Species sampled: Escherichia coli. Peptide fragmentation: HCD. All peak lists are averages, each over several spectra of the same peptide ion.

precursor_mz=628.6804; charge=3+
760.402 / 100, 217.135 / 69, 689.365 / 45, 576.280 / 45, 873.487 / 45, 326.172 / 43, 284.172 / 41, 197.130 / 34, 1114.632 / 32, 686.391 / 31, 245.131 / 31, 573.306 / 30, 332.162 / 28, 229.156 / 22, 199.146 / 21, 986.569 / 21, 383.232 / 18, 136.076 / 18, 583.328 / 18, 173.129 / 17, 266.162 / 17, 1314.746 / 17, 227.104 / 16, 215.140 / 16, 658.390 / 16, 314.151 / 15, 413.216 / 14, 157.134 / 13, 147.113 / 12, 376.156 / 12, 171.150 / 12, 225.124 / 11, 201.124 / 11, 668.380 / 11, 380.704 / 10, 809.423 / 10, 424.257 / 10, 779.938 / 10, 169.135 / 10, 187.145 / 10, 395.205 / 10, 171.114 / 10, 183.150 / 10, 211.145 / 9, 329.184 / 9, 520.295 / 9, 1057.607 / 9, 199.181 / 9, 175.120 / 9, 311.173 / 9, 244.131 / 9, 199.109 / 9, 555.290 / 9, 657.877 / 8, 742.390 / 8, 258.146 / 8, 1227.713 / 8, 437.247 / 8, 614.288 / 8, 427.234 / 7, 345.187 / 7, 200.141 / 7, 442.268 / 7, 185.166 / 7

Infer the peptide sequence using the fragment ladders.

Precursor m/z 628.6804 at 3+ works out to 1883.019 Da neutral mass.

Starting from water plus a proton (19.018), the y series reads from the C-terminus:
y1 147.113: +128.095 = K
y2 284.172: +137.059 = H
y3 413.216: +129.044 = E
y4 576.280: +163.064 = Y
y5 689.365: +113.085 = L/I
y6 760.402: +71.037 = A
y7 873.487: +113.085 = L/I
y8 986.569: +113.082 = L/I
y9 1057.607: +71.038 = A
y10 1114.632: +57.025 = G
y11 1227.713: +113.081 = L/I
y12 1314.746: +87.033 = S
Last y ion to whole peptide (MH+): 569.28 = an unread stretch

b ions, from the N-terminus, starting at a proton (1.007):
b? 225.124: +224.117 = an unread stretch
b? 326.172: +101.048 = T

The complement of y 1314.746 lies 244.12 from b 326.172: possibly F + P, or L/I + M

These steps get as far as <gap 224.117>T<gap 244.12>SLGALLALYEHK, leaving the gaps open. Each L may be isoleucine.

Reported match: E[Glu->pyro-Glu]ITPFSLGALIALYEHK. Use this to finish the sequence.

- E[Glu->pyro-Glu]I: calculated 224.116, observed 224.117
- PF: calculated 244.121, observed 244.12
The peptide's calculated mass is 1883.019 Da.

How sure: almost certain, 99%
Fragment matches:
m/z 136.076: Y immonium
m/z 147.113: y_1
m/z 171.114: internal LG
m/z 173.129: internal SL-28
m/z 187.145: internal IT-28
m/z 197.130: a_2
m/z 199.109: internal TP
m/z 201.124: internal SL
m/z 215.140: internal IT
m/z 217.135: internal PF-28
m/z 225.124: b_2
m/z 245.131: internal PF
m/z 258.146: internal SLG
m/z 266.162: y_2-18
m/z 284.172: y_2
m/z 314.151: internal PFS-18
m/z 326.172: b_3
m/z 329.184: internal SLGA
m/z 332.162: internal PFS
m/z 345.187: y_5^2
m/z 380.704: y_6^2
m/z 395.205: y_3-18
m/z 413.216: y_3
m/z 437.247: y_7^2
m/z 520.295: y_14^3
m/z 573.306: internal PFSLGA
m/z 576.280: y_4
m/z 657.877: y_12^2
m/z 689.365: y_5
m/z 742.390: y_6-18
m/z 760.402: y_6
m/z 779.938: y_14^2
m/z 809.423: b_8-18
m/z 873.487: y_7
m/z 986.569: y_8
m/z 1057.607: y_9
m/z 1114.632: y_10
m/z 1227.713: y_11
m/z 1314.746: y_12